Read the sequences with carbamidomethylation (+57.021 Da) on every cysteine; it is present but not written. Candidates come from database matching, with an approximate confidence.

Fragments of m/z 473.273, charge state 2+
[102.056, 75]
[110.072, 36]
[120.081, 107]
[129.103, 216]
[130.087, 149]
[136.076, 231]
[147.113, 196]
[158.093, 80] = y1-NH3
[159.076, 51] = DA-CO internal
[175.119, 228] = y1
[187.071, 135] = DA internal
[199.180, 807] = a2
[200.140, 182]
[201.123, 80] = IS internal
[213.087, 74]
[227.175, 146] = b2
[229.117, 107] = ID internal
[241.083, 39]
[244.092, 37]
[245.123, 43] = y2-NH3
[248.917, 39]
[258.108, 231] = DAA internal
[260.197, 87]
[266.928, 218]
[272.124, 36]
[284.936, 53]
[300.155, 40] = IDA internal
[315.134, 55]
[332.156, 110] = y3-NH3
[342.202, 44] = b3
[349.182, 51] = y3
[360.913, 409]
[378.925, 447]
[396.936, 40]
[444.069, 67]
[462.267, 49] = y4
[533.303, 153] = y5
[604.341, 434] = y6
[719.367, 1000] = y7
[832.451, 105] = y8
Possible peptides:
1) LIDAAISSR (almost certain)
Modifications: none | Chemical formula: C40H72N12O14 | Backbone bonds with an ion: 7 of 8 | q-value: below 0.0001 | Order not shown by the fragments: none

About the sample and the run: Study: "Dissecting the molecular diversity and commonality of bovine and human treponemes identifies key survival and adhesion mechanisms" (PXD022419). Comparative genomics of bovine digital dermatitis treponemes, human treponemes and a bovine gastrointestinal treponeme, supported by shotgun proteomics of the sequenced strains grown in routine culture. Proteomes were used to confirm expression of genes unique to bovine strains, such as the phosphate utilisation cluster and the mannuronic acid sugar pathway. Experimental condition: material: cell pellet. Digestion was done with trypsin. Instrument for these spectra: Q Exactive.